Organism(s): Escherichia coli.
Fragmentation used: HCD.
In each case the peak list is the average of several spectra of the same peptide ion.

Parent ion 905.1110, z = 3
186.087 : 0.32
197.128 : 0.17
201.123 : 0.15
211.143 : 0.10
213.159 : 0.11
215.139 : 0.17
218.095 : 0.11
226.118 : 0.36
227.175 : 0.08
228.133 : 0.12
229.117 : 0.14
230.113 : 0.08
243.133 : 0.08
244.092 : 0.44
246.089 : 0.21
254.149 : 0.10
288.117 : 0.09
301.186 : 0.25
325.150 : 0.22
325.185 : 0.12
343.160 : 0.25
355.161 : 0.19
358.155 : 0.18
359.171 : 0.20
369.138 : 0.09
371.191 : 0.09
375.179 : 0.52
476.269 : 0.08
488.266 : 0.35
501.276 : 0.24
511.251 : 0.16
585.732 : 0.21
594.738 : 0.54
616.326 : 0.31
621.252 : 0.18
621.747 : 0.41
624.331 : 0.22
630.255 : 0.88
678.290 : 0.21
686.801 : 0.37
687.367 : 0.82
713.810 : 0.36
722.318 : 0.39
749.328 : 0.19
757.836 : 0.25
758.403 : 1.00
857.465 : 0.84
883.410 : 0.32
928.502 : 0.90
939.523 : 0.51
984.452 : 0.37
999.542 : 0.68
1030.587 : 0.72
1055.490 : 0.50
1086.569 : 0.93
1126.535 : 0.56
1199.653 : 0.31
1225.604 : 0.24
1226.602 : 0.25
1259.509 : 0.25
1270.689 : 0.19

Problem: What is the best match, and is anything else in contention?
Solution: QFHEANNMTDALAALSAAVAAQLPCR (high, 99%)

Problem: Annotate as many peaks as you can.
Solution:
| m/z | ion |
|---|---|
| 758.403 | y7 |
| 1086.569 | y11 |
| 928.502 | y9 |
| 630.255 | b11^2 |
| 857.465 | y8 |
| 687.367 | y6 |
| 999.542 | y10 |
| 594.738 | b10^2 |
| 375.179 | y3 |
| 621.747 | b11-NH3^2 |
| 722.318 | b13^2 |
| 686.801 | b12^2 |
| 713.810 | b13-NH3^2 |
| 488.266 | y4 |
| 186.087 | internal-AN |
| 616.326 | y5 |
| 1199.653 | y12 |
| 757.836 | b14^2 |
| 1259.509 | b11 |
| 246.089 | internal-NM |
| 585.732 | b10-H2O^2 |
| 678.290 | b12-NH3^2 |
| 1270.689 | y13 |
| 749.328 | b14-NH3^2 |
| 621.252 | b11-H2O^2 |
| 358.155 | y3-NH3 |
| 201.123 | internal-LS |
| 218.095 | internal-NM-CO |
| 211.143 | internal-LP |
| 288.117 | internal-TDA |
| 371.191 | y7-NH3^2 |
| 230.113 | internal-SAA |

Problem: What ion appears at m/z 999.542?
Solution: The ion y10 gives the peak at m/z 999.542; it corresponds to the last 10 residues (AAVAAQLPCR), charge 1+.

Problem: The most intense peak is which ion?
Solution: The ion observed at m/z 758.403 is y7. It represents the last 7 residues (AAQLPCR), charge 1+.